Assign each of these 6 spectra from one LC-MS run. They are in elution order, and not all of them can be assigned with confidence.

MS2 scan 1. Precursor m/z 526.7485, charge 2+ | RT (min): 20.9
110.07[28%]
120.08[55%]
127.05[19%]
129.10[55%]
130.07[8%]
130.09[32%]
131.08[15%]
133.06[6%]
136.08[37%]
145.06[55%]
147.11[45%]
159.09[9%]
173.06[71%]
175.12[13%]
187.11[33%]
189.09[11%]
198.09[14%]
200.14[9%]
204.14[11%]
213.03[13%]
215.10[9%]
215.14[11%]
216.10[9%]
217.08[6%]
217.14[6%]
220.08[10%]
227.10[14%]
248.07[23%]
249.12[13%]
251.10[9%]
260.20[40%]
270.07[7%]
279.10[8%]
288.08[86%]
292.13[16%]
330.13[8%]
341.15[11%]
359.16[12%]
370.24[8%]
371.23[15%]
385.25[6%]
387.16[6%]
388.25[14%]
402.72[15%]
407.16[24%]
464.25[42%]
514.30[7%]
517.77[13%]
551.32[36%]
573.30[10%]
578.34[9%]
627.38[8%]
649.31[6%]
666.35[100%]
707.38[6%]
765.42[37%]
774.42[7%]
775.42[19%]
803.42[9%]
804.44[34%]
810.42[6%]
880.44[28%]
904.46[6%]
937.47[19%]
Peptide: N(deam)GDVDYQLK
Probability: 0.99
Modified residues: deamidation on N1
Explained peaks:
ion	m/z
y1	147.11
y2	260.20
y3	388.25
y4	551.32
y5	666.35
y6	765.42
y7	880.44
y8	937.47
b2	173.06
b3	288.08
b4	387.16
y1-H2O	129.10
y1-NH3	130.09
y3-H2O	370.24
y3-NH3	371.23
y5-NH3	649.31
b3-H2O	270.07
a2	145.06
a4	359.16
DV-CO internal	187.11
DV internal	215.10
DY-CO internal	251.10
DY internal	279.10
YQ internal	292.13
DVD internal	330.13
DYQ internal	407.16
imm Y	136.08

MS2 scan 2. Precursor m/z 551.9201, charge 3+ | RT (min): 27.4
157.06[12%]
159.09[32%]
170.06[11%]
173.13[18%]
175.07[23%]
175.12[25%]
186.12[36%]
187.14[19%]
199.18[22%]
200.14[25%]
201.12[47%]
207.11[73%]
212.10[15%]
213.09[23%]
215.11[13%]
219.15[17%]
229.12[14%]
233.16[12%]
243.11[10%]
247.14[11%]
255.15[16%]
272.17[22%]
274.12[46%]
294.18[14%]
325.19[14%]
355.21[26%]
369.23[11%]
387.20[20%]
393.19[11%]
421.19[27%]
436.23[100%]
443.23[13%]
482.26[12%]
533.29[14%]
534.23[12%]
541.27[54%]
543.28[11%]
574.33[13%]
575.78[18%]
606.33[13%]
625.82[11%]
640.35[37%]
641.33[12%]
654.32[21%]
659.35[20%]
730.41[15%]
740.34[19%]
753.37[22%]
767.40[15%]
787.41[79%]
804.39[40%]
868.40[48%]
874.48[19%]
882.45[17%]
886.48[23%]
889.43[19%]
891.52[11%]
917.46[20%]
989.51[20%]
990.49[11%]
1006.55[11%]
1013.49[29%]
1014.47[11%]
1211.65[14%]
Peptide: SSDDVHMTDIASTFK
Probability: 0.80
Explained peaks:
ion	m/z
y2	294.18
y4	482.26
y8	882.45
y9	1013.49
y10++	575.78
y13++	740.34
b2	175.07
b2-H2O	157.06

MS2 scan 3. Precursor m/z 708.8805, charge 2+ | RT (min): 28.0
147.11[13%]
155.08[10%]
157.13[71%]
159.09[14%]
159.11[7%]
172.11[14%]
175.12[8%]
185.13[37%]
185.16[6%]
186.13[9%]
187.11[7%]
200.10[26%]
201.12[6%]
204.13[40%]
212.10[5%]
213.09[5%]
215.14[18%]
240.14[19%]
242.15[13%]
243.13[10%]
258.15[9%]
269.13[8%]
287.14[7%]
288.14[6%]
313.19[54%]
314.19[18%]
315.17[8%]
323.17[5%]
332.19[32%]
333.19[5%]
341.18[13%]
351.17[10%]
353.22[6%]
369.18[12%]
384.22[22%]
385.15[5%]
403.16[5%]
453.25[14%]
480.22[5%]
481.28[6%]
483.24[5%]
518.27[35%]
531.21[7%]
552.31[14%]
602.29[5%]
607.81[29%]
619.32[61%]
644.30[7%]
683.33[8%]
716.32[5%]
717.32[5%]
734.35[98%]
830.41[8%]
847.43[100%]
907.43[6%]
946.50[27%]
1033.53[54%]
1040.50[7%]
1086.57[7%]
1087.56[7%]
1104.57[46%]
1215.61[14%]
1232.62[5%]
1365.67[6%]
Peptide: ALQASVLN(deam)TWQGK
Probability: 0.99
Modified residues: deamidation on N8
Explained peaks:
ion	m/z
y1	147.11
y2	204.13
y3	332.19
y4	518.27
y5	619.32
y6	734.35
y7	847.43
y8	946.50
y9	1033.53
y10	1104.57
y11	1232.62
b2	185.13
b3	313.19
b4	384.22
y2-H2O	186.13
y2-NH3	187.11
y3-H2O	314.19
y3-NH3	315.17
y6-NH3	717.32
y7-NH3	830.41
y10-H2O	1086.57
y11-NH3	1215.61
y11-H2O++	607.81
b5-H2O	453.25
b6-H2O	552.31
a2	157.13
QA-CO internal	172.11
QA internal	200.10
ASV-H2O internal	240.14
LQ internal	242.15
ASV internal	258.15
QAS-H2O internal	269.13
QAS internal	287.14
TW internal	288.14
N(deam)TW-H2O internal	385.15
N(deam)TW internal	403.16
imm W	159.09

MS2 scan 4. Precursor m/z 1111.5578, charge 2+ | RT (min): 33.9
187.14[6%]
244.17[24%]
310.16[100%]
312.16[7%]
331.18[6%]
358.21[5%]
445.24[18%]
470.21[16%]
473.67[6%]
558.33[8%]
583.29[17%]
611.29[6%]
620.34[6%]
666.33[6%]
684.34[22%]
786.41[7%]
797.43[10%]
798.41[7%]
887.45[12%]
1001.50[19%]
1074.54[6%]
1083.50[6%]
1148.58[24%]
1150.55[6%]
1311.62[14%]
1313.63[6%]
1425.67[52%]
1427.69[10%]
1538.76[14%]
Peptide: TLDK(bio)INYFNTNNISNPK
Probability: 0.90
Modified residues: biotinylation on K4
Explained peaks:
ion	m/z
y2	244.17
y3	358.21
y4	445.24
y5	558.33
y7	786.41
y8	887.45
y9	1001.50
y10	1148.58
y11	1311.62
y12	1425.67
y13	1538.76
b4	684.34
b5	797.43
b7	1074.54
b3-H2O	312.16
b4-H2O	666.33
a2	187.14
DK(bio) internal	470.21
LDK(bio) internal	583.29

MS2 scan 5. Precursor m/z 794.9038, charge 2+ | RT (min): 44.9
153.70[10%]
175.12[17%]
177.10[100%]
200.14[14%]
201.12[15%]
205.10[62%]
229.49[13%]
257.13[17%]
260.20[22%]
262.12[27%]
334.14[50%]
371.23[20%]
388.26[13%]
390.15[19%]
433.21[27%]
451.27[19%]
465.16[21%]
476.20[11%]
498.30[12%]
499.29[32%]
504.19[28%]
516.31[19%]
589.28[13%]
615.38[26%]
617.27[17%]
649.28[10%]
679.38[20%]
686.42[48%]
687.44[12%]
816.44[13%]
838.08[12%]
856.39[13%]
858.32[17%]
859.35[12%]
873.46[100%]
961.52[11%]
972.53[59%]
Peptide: C(pyrocam)VFNLVGHLDYIR
Probability: 0.70
Explained peaks:
ion	m/z
y1	175.12
y3	451.27
y5	679.38
y6	816.44
y7	873.46
y8	972.53
b3	390.15
b4	504.19
b5	617.27
a4	476.20

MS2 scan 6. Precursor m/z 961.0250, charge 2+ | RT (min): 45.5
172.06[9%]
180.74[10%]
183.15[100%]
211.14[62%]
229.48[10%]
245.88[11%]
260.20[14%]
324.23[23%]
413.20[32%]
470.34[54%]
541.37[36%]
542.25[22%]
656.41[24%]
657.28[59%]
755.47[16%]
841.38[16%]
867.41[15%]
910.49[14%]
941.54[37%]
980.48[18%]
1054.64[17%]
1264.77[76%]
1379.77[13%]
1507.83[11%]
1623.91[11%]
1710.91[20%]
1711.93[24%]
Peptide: PLSDEDPLLWVDAPLIK
Probability: 0.99
Modified residues: none
Explained peaks:
ion	m/z
y2	260.20
y4	470.34
y5	541.37
y6	656.41
y7	755.47
y8	941.54
y9	1054.64
y11	1264.77
y12	1379.77
y15	1710.91
b2	211.14
b4	413.20
b5	542.25
b6	657.28
b8	867.41
b9	980.48
a2	183.15
PLL internal	324.23

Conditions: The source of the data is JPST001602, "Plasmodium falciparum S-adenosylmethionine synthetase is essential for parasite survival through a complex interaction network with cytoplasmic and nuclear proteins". The sample: organism: Plasmodium falciparum; strain: NF54; extract: streptavidin pull-down of biotinylated proteins; method: nanoLC-MS/MS Orbitrap Exploris 480 DDA positive mode. Proteins were digested with trypsin. Fragmentation | HCD.